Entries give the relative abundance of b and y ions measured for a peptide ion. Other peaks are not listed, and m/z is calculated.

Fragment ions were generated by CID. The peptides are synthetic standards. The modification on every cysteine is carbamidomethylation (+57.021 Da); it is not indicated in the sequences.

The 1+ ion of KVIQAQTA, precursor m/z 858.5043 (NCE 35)
MZ=341.255 | i=5 | label=b3
MZ=469.313 | i=4 | label=b4
MZ=518.257 | i=20 | label=y5
MZ=540.350 | i=36 | label=b5
MZ=631.341 | i=25 | label=y6
MZ=668.409 | i=58 | label=b6
MZ=730.409 | i=2 | label=y7
MZ=769.457 | i=100 | label=b7

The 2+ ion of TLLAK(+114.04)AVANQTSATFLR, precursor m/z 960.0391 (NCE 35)
MZ=288.203 | i=3 | label=y2
MZ=328.223 | i=5 | label=b3
MZ=399.260 | i=3 | label=b4
MZ=435.271 | i=14 | label=y3
MZ=441.774 | i=1 | label=b8(2+)
MZ=498.795 | i=6 | label=b9(2+)
MZ=536.319 | i=27 | label=y4
MZ=554.791 | i=4 | label=y10(2+)
MZ=604.325 | i=1 | label=y11(2+)
MZ=607.356 | i=17 | label=y5
MZ=641.398 | i=23 | label=b5
MZ=694.388 | i=35 | label=y6
MZ=712.435 | i=18 | label=b6
MZ=742.907 | i=2 | label=b14(2+)
MZ=760.913 | i=18 | label=y13(2+)
MZ=795.436 | i=37 | label=y7
MZ=796.431 | i=27 | label=y14(2+)
MZ=811.504 | i=39 | label=b7
MZ=852.973 | i=32 | label=y15(2+)
MZ=872.983 | i=1 | label=b16(2+)
MZ=882.541 | i=32 | label=b8
MZ=909.515 | i=2 | label=y16(2+)
MZ=923.495 | i=29 | label=y8
MZ=996.584 | i=8 | label=b9
MZ=1037.537 | i=62 | label=y9
MZ=1108.575 | i=100 | label=y10
MZ=1124.642 | i=9 | label=b10
MZ=1207.643 | i=51 | label=y11
MZ=1225.690 | i=9 | label=b11
MZ=1278.680 | i=62 | label=y12
MZ=1312.722 | i=5 | label=b12
MZ=1383.759 | i=11 | label=b13
MZ=1484.807 | i=9 | label=b14
MZ=1520.818 | i=6 | label=y13
MZ=1591.855 | i=5 | label=y14
MZ=1631.875 | i=6 | label=b15
MZ=1744.959 | i=7 | label=b16

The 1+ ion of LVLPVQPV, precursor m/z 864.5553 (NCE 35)
MZ=326.244 | i=3 | label=b3
MZ=343.198 | i=4 | label=y3
MZ=522.365 | i=7 | label=b5
MZ=539.319 | i=93 | label=y5
MZ=650.424 | i=100 | label=b6
MZ=652.403 | i=39 | label=y6
MZ=747.476 | i=4 | label=b7

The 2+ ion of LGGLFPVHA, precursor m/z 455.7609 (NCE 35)
MZ=171.113 | i=8 | label=b2
MZ=227.114 | i=5 | label=y2
MZ=228.134 | i=18 | label=b3
MZ=285.655 | i=1 | label=y5(2+)
MZ=326.182 | i=3 | label=y3
MZ=341.218 | i=50 | label=b4
MZ=342.197 | i=11 | label=y6(2+)
MZ=370.708 | i=8 | label=y7(2+)
MZ=399.219 | i=8 | label=y8(2+)
MZ=411.237 | i=21 | label=b8(2+)
MZ=423.235 | i=71 | label=y4
MZ=488.287 | i=31 | label=b5
MZ=570.303 | i=100 | label=y5
MZ=683.388 | i=6 | label=y6
MZ=684.408 | i=3 | label=b7
MZ=740.409 | i=18 | label=y7
MZ=797.430 | i=16 | label=y8

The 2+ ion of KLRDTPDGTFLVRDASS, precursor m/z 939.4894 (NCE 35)
MZ=398.287 | i=4 | label=b3
MZ=513.314 | i=19 | label=b4
MZ=535.247 | i=2 | label=y5
MZ=614.362 | i=2 | label=b5
MZ=622.835 | i=2 | label=b11(2+)
MZ=634.315 | i=1 | label=y6
MZ=672.370 | i=1 | label=b12(2+)
MZ=711.415 | i=1 | label=b6
MZ=747.400 | i=2 | label=y7
MZ=750.420 | i=7 | label=b13(2+)
MZ=807.934 | i=60 | label=b14(2+)
MZ=818.900 | i=5 | label=y15(2+)
MZ=826.442 | i=84 | label=b7
MZ=843.452 | i=4 | label=b15(2+)
MZ=875.442 | i=5 | label=y16(2+)
MZ=883.463 | i=2 | label=b8
MZ=886.968 | i=13 | label=b16(2+)
MZ=894.468 | i=2 | label=y8
MZ=995.516 | i=1 | label=y9
MZ=1052.537 | i=100 | label=y10
MZ=1131.579 | i=2 | label=b10
MZ=1167.564 | i=2 | label=y11
MZ=1244.663 | i=2 | label=b11
MZ=1264.617 | i=7 | label=y12
MZ=1343.732 | i=2 | label=b12
MZ=1365.664 | i=22 | label=y13
MZ=1480.691 | i=5 | label=y14

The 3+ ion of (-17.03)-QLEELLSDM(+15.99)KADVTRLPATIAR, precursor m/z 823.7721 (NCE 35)
MZ=354.166 | i=14 | label=b3
MZ=449.285 | i=1 | label=y8(2+)
MZ=483.209 | i=34 | label=b4
MZ=499.809 | i=3 | label=y9(2+)
MZ=531.325 | i=1 | label=y5
MZ=549.343 | i=53 | label=y10(2+)
MZ=596.293 | i=21 | label=b5
MZ=606.857 | i=9 | label=y11(2+)
MZ=628.378 | i=13 | label=y6
MZ=629.305 | i=6 | label=b11(2+)
MZ=642.375 | i=20 | label=y12(2+)
MZ=706.423 | i=18 | label=y13(2+)
MZ=709.377 | i=8 | label=b6
MZ=741.462 | i=6 | label=y7
MZ=779.940 | i=38 | label=y14(2+)
MZ=786.877 | i=2 | label=b14(2+)
MZ=796.409 | i=24 | label=b7
MZ=837.454 | i=13 | label=y15(2+)
MZ=864.927 | i=2 | label=b15(2+)
MZ=880.970 | i=100 | label=y16(2+)
MZ=897.563 | i=3 | label=y8
MZ=921.469 | i=2 | label=b16(2+)
MZ=937.512 | i=69 | label=y17(2+)
MZ=994.054 | i=19 | label=y18(2+)
MZ=998.611 | i=1 | label=y9
MZ=1005.514 | i=1 | label=b18(2+)
MZ=1056.038 | i=1 | label=b19(2+)
MZ=1058.471 | i=6 | label=b9
MZ=1097.679 | i=4 | label=y10
MZ=1112.580 | i=1 | label=b20(2+)
MZ=1123.096 | i=1 | label=y20(2+)
MZ=1148.099 | i=1 | label=b21(2+)
MZ=1372.630 | i=7 | label=b12

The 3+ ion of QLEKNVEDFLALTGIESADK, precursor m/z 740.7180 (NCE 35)
MZ=242.150 | i=1 | label=b2
MZ=262.140 | i=5 | label=y2
MZ=275.129 | i=1 | label=y5(2+)
MZ=331.671 | i=2 | label=y6(2+)
MZ=333.177 | i=3 | label=y3
MZ=356.703 | i=11 | label=b6(2+)
MZ=371.193 | i=4 | label=b3
MZ=410.706 | i=1 | label=y8(2+)
MZ=420.209 | i=19 | label=y4
MZ=421.224 | i=3 | label=b7(2+)
MZ=467.248 | i=2 | label=y9(2+)
MZ=478.738 | i=5 | label=b8(2+)
MZ=499.287 | i=2 | label=b4
MZ=502.767 | i=4 | label=y10(2+)
MZ=549.251 | i=13 | label=y5
MZ=552.272 | i=3 | label=b9(2+)
MZ=559.309 | i=3 | label=y11(2+)
MZ=608.814 | i=9 | label=b10(2+)
MZ=613.330 | i=6 | label=b5
MZ=632.843 | i=9 | label=y12(2+)
MZ=644.333 | i=17 | label=b11(2+)
MZ=662.336 | i=20 | label=y6
MZ=690.356 | i=5 | label=y13(2+)
MZ=700.875 | i=32 | label=b12(2+)
MZ=712.399 | i=85 | label=b6
MZ=719.357 | i=100 | label=y7
MZ=751.398 | i=21 | label=b13(2+)
MZ=754.878 | i=5 | label=y14(2+)
MZ=779.909 | i=8 | label=b14(2+)
MZ=804.412 | i=3 | label=y15(2+)
MZ=820.405 | i=47 | label=y8
MZ=836.451 | i=15 | label=b15(2+)
MZ=841.441 | i=4 | label=b7
MZ=861.433 | i=3 | label=y16(2+)
MZ=900.973 | i=23 | label=b16(2+)
MZ=925.481 | i=5 | label=y17(2+)
MZ=933.489 | i=22 | label=y9
MZ=944.489 | i=16 | label=b17(2+)
MZ=956.468 | i=22 | label=b8
MZ=980.007 | i=18 | label=b18(2+)
MZ=990.002 | i=10 | label=y18(2+)
MZ=1004.526 | i=18 | label=y10
MZ=1037.521 | i=16 | label=b19(2+)
MZ=1046.544 | i=5 | label=y19(2+)
MZ=1103.537 | i=2 | label=b9
MZ=1117.610 | i=2 | label=y11
MZ=1216.621 | i=2 | label=b10
MZ=1264.678 | i=1 | label=y12
MZ=1287.658 | i=2 | label=b11

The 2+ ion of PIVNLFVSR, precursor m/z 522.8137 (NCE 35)
MZ=175.119 | i=2 | label=y1
MZ=211.144 | i=26 | label=b2
MZ=262.151 | i=8 | label=y2
MZ=310.213 | i=12 | label=b3
MZ=311.190 | i=2 | label=y5(2+)
MZ=361.219 | i=11 | label=y3
MZ=417.745 | i=1 | label=y7(2+)
MZ=424.255 | i=9 | label=b4
MZ=474.287 | i=2 | label=y8(2+)
MZ=508.288 | i=44 | label=y4
MZ=537.340 | i=10 | label=b5
MZ=621.372 | i=15 | label=y5
MZ=684.408 | i=5 | label=b6
MZ=735.415 | i=48 | label=y6
MZ=783.476 | i=3 | label=b7
MZ=834.483 | i=100 | label=y7
MZ=947.567 | i=7 | label=y8

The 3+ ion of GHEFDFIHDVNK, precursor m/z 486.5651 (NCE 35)
MZ=147.113 | i=1 | label=y1
MZ=195.088 | i=17 | label=b2
MZ=261.156 | i=4 | label=y2
MZ=306.659 | i=23 | label=y5(2+)
MZ=324.130 | i=7 | label=b3
MZ=360.224 | i=8 | label=y3
MZ=363.201 | i=3 | label=y6(2+)
MZ=367.151 | i=1 | label=b6(2+)
MZ=423.693 | i=2 | label=b7(2+)
MZ=436.735 | i=25 | label=y7(2+)
MZ=471.199 | i=4 | label=b4
MZ=475.251 | i=100 | label=y4
MZ=492.222 | i=3 | label=b8(2+)
MZ=494.248 | i=2 | label=y8(2+)
MZ=549.736 | i=10 | label=b9(2+)
MZ=567.783 | i=25 | label=y9(2+)
MZ=586.226 | i=20 | label=b5
MZ=599.270 | i=9 | label=b10(2+)
MZ=612.310 | i=31 | label=y5
MZ=632.304 | i=25 | label=y10(2+)
MZ=656.291 | i=15 | label=b11(2+)
MZ=725.394 | i=4 | label=y6
MZ=733.294 | i=15 | label=b6
MZ=846.378 | i=9 | label=b7
MZ=872.462 | i=2 | label=y7
MZ=987.489 | i=2 | label=y8

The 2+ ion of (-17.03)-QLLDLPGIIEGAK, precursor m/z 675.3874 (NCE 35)
MZ=275.171 | i=1 | label=y3
MZ=338.207 | i=3 | label=b3
MZ=392.732 | i=2 | label=y8(2+)
MZ=404.214 | i=4 | label=y4
MZ=453.234 | i=37 | label=b4
MZ=506.787 | i=2 | label=y10(2+)
MZ=517.298 | i=21 | label=y5
MZ=563.329 | i=3 | label=y11(2+)
MZ=566.318 | i=41 | label=b5
MZ=619.871 | i=1 | label=y12(2+)
MZ=630.382 | i=3 | label=y6
MZ=663.371 | i=2 | label=b6
MZ=687.404 | i=3 | label=y7
MZ=720.393 | i=1 | label=b7
MZ=784.456 | i=100 | label=y8
MZ=833.477 | i=14 | label=b8
MZ=897.540 | i=7 | label=y9
MZ=946.561 | i=4 | label=b9
MZ=1012.567 | i=3 | label=y10
MZ=1075.603 | i=1 | label=b10
MZ=1203.662 | i=2 | label=b12

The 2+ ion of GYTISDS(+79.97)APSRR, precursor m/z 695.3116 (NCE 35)
MZ=322.140 | i=2 | label=b3
MZ=478.203 | i=1 | label=y8(2+)
MZ=515.305 | i=8 | label=y4
MZ=522.256 | i=2 | label=b5
MZ=534.745 | i=3 | label=y9(2+)
MZ=585.269 | i=4 | label=y10(2+)
MZ=586.342 | i=9 | label=y5
MZ=608.256 | i=1 | label=b11(2+)
MZ=637.283 | i=17 | label=b6
MZ=666.801 | i=100 | label=y11(2+)
MZ=753.340 | i=7 | label=y6
MZ=804.281 | i=1 | label=b7
MZ=868.367 | i=1 | label=y7
MZ=955.399 | i=3 | label=y8
MZ=1215.504 | i=1 | label=b11